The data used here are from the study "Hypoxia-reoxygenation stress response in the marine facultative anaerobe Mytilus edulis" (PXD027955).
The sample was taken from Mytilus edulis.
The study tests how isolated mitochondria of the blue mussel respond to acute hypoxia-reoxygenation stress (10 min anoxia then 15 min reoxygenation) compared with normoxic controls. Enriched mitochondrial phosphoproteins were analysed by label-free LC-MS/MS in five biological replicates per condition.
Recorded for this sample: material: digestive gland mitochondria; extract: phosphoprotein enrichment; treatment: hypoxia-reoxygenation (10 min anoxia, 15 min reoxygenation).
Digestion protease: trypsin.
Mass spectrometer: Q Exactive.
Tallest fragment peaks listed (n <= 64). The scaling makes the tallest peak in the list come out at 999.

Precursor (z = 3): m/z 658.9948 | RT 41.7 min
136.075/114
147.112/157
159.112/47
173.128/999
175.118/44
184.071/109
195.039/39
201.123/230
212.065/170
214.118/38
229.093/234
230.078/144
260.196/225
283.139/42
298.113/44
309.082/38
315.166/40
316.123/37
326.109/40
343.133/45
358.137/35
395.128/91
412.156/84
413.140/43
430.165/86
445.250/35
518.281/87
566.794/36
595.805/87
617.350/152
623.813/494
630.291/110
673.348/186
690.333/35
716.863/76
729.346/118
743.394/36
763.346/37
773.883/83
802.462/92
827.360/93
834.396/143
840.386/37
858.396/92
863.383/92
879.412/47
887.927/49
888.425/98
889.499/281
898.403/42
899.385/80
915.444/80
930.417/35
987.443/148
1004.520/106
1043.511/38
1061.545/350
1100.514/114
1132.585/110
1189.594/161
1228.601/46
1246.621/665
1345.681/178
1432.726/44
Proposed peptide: TVNNNSVGGAGDSGKVEELK 0.99
Monoisotopic mass: 1973.9654 Da; Bonds covered: 16 of 19; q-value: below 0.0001; Residues whose order the peaks leave open: T1-V2, G14-K15
Assigned peaks: y1 at 147.11, y2 at 260.20, y4 at 518.28, y5 at 617.35, y7 at 802.46, y8 at 889.50, y8++ at 445.25, y9 at 1004.52, y10 at 1061.55, y11 at 1132.59, y11++ at 566.79, y12 at 1189.59, y13 at 1246.62, y13++ at 623.81, y14 at 1345.68, y14++ at 673.35, y15 at 1432.73, y15++ at 716.86, y16++ at 773.88, y18++ at 887.93, b2 at 201.12, b3 at 315.17, b6 at 630.29, b7 at 729.35, b18++ at 858.40, y13-H2O at 1228.60, y18-NH3++ at 879.41, a2 at 173.13, internal-VN at 214.12, internal-NN at 229.09, internal-NNS-H2O at 298.11, internal-NNS at 316.12, internal-NNN at 343.13, internal-NNNS at 430.17, y18++ M+1 at 888.43